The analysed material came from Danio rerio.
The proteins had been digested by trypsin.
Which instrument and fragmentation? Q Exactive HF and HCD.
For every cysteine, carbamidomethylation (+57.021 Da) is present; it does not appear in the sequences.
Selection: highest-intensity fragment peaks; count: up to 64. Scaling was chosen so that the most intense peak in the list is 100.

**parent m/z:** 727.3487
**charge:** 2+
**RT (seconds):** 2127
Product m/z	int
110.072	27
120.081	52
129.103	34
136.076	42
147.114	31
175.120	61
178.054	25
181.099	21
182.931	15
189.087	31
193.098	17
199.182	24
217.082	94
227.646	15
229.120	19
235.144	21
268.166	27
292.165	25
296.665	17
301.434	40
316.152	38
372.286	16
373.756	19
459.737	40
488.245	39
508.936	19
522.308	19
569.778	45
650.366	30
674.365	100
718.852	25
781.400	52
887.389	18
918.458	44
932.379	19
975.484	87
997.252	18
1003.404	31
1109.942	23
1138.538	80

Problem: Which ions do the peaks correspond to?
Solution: 175.120: y(1) +R | 522.308: y(4) +AYI | 650.366: y(5) +Q | 781.400: y(6) +M | 918.458: y(7) +H | 459.737: y(7)++ | 975.484: y(8) +G | 488.245: y(8)++ | 1138.538: y(9) +Y | 569.778: y(9)++ | 217.082: b(2) +SE | 316.152: b(3) +V | 932.379: b(8) | 189.087: a(2) | 229.120: int(EV) | 110.072: imm H | 136.076: imm Y

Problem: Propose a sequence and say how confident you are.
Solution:
1) SEVYGHMQAYIR (confidence 99%)

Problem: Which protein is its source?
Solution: Aminopeptidase (anpepb.1, A4FUN4), residues 710 to 721.